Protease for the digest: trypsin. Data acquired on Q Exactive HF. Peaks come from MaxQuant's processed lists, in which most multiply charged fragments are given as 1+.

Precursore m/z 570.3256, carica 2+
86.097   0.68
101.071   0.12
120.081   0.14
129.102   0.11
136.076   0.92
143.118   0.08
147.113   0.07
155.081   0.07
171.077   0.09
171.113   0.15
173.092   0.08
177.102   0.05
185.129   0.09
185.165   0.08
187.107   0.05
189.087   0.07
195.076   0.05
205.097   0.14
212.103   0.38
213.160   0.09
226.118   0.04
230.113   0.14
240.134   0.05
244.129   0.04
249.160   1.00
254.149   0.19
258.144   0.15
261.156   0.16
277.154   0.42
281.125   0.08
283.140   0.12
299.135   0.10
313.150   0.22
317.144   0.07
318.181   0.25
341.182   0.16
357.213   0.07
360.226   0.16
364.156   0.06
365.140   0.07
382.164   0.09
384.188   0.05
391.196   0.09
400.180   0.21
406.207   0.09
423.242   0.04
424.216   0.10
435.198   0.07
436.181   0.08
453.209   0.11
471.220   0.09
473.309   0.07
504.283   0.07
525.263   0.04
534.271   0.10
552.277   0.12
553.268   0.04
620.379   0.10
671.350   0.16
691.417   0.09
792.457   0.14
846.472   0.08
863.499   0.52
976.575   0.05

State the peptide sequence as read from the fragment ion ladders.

Precursor: m/z 570.3256; charge: 2+; neutral mass: 1138.637 Da.

y-ion series, C-terminus onward, starting at 19.018 (water plus a proton):
y1 147.113: +128.095 = K
y2 261.156: +114.043 = N
y3 360.226: +99.070 = V
y4 473.309: +113.083 = L/I
y5 620.379: +147.070 = F
y6 691.417: +71.038 = A
y7 792.457: +101.040 = T
y8 863.499: +71.042 = A
y9 976.575: +113.076 = L/I
The whole peptide (MH+) lies 163.07 above the last y ion, matching Y

It matches YLATAFIVNK, which is 1138.639 Da by calculation. Telling L from I takes more than these masses.

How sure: 0.99
Assigned peaks: 86.10 imm. L/I, 120.08 imm. F, 129.10 y1-H2O, 136.08 imm. Y, 147.11 y1, 155.08 int. AT-H2O, 173.09 int. AT, 185.13 int. LA, 185.17 int. IV-CO, 213.16 int. IV, 244.13 y2-NH3, 249.16 a2, 261.16 y2, 277.15 b2, 357.21 int. LATA, 360.23 y3, 391.20 int. ATAF, 423.24 y8-H2O^2, 473.31 y4, 620.38 y5, 691.42 y6, 792.46 y7, 846.47 y8-NH3, 863.50 y8, 976.58 y9